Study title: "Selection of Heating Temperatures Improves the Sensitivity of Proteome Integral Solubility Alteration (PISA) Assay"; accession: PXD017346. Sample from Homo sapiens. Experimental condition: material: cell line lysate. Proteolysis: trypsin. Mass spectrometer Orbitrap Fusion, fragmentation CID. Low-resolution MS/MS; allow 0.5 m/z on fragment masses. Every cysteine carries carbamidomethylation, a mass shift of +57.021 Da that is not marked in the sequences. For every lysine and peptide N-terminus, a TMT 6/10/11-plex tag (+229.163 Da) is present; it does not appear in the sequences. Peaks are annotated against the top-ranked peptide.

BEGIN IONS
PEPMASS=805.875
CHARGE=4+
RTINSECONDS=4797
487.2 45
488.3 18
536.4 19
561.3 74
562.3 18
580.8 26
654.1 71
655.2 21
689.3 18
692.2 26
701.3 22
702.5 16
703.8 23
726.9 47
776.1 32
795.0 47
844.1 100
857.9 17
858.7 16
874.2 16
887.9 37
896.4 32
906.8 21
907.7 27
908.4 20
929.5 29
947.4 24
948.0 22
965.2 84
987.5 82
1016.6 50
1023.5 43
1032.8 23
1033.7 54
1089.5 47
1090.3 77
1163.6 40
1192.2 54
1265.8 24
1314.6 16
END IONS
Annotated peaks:
561.3 → y5
692.2 → y6 +M
896.4 → y8 +GF
887.9 → y26^3
874.2 → b16^2
947.4 → b17^2 +F
1032.8 → b20^2 +GGG
1089.5 → b21^2 +L
906.8 → y17^2 or y27^3
562.3 → y5 iso1
What it could be:
* EGSGGGGGMDDIFSHIFGGGLFGFMGNQSR (confidence 0.90)
Mods: only the fixed ones; Elemental formula: C137[13C]4H207N38[15N]O44S2; Calculated mass: 3219.4705 Da; Backbone bonds with an ion: 8 of 29; Protein: DnaJ homolog subfamily A member 2 (DNAJA2, O60884); Precursor neutral mass: 3219.471 Da; Stretches of unproven order: E1-G4, G5-I16, G23-F24, G26-R30